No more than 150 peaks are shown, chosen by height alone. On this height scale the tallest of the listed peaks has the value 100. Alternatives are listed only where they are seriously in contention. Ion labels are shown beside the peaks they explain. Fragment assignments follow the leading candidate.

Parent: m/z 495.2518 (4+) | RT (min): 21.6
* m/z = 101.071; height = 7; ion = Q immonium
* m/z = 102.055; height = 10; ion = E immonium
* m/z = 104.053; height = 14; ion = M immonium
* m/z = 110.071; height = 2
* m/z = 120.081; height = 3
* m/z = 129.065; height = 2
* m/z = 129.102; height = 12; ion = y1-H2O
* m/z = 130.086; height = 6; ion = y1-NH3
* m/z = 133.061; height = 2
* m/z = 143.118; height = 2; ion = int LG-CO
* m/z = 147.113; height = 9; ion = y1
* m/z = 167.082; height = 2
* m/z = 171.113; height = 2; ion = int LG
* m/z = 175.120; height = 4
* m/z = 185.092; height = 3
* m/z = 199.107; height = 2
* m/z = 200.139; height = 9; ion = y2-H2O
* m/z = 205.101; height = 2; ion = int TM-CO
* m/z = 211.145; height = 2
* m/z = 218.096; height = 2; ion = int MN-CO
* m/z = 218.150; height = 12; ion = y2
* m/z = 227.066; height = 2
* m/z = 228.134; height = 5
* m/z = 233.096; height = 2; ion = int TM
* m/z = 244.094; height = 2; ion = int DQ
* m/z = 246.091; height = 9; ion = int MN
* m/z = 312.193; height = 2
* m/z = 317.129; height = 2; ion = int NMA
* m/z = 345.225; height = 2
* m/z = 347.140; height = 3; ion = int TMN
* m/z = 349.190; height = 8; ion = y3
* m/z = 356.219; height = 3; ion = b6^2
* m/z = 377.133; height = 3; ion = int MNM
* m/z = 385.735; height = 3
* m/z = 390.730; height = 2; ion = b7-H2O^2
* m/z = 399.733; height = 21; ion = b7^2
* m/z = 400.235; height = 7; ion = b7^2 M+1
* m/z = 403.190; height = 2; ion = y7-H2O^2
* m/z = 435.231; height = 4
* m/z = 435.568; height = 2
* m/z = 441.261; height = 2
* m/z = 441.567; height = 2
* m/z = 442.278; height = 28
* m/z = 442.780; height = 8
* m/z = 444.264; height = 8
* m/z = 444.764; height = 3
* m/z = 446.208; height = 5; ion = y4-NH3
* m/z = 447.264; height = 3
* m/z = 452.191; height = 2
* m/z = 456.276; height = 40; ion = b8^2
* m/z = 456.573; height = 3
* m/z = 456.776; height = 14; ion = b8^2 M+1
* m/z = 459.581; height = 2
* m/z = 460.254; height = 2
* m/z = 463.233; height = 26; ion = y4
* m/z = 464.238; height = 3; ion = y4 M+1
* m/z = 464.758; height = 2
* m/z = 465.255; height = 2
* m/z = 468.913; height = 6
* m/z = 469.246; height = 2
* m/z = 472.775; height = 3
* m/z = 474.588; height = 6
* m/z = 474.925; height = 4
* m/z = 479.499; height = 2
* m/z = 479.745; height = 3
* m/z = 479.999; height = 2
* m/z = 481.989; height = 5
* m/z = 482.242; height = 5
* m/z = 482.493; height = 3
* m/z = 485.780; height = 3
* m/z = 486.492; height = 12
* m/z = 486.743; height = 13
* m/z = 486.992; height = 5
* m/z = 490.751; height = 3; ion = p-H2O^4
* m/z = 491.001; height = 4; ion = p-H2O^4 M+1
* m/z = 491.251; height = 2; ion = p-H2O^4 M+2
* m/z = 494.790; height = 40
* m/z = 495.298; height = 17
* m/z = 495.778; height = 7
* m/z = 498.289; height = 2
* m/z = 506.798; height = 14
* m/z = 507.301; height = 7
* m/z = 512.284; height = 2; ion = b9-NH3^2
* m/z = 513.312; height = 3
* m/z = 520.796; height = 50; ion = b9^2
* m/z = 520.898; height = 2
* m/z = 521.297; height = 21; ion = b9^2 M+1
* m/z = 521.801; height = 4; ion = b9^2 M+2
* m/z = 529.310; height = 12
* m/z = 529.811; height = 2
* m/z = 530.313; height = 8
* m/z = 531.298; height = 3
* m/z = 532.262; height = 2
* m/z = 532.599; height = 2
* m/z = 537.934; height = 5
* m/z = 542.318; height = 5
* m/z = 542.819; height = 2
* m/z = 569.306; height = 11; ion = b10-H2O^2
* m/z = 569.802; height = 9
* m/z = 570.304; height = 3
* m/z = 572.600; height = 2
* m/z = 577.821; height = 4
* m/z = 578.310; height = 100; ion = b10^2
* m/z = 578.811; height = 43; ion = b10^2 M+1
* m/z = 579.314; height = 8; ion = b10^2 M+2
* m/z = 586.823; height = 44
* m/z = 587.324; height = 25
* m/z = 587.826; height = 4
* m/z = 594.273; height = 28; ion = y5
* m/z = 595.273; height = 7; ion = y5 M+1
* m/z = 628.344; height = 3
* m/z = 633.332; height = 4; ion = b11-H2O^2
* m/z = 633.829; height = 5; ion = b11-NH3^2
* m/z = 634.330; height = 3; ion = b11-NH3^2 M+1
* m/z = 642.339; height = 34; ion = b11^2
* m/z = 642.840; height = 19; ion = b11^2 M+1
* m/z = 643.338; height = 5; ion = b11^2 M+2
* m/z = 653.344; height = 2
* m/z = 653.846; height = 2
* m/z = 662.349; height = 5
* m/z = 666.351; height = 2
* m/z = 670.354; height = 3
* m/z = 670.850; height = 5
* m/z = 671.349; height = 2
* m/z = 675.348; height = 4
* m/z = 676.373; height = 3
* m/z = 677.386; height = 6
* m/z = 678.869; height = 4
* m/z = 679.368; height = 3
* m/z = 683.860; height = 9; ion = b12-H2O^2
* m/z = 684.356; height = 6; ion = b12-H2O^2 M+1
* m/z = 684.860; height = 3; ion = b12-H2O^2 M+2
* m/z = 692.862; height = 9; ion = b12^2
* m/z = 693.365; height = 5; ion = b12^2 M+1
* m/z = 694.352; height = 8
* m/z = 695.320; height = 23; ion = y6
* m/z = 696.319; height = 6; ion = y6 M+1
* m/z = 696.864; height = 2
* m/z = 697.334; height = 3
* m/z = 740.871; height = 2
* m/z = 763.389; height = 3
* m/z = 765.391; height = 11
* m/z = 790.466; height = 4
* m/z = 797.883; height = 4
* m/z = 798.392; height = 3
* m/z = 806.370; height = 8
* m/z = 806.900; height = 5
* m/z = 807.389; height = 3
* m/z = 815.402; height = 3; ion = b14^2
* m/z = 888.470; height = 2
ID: RLGVRESLEDQTMNMAK, confident, 99%
Modified residues: none; Precursor error: +0.5 ppm; Share of listed intensity explained: 57%; Bond coverage: 11 of 16; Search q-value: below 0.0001; Species: Akkermansia muciniphila; Stretches of unproven order: R1-E6

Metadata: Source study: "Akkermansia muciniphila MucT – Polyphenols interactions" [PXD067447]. In terms of species, the sample is from Akkermansia muciniphila ATCC BAA-835. Digestion: trypsin. The instrument was Orbitrap Exploris 480, and the fragmentation method was HCD.